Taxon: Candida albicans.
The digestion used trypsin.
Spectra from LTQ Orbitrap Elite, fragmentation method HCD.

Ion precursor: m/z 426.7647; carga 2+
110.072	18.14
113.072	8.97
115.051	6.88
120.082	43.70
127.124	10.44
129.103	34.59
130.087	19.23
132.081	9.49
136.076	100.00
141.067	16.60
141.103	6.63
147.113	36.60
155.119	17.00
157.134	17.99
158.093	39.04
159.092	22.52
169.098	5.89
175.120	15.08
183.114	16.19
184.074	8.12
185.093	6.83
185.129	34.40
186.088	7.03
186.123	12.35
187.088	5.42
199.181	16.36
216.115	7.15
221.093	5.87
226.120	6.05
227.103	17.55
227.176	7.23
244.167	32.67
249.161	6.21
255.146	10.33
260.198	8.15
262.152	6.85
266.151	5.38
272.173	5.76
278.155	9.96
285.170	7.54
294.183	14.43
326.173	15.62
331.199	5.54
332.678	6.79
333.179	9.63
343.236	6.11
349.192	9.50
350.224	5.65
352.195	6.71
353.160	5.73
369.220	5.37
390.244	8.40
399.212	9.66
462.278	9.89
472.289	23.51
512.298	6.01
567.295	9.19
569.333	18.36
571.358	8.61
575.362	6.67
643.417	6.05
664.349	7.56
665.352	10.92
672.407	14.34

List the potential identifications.
1. LAVPEVPK: near certain, 99%

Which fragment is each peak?
129.103 [y1-H2O+]; 130.087 [y1-NH3+]; 147.113 [y1+]; 157.134 [a2+]; 185.129 [b2+]; 244.167 [y2+]; 285.170 [y5++]; 343.236 [y3+]; 569.333 [y5+]

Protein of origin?
Uncharacterized protein (CAALFM_C103510CA, A0A1D8PD11), residues 6 to 13.

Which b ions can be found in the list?
b2.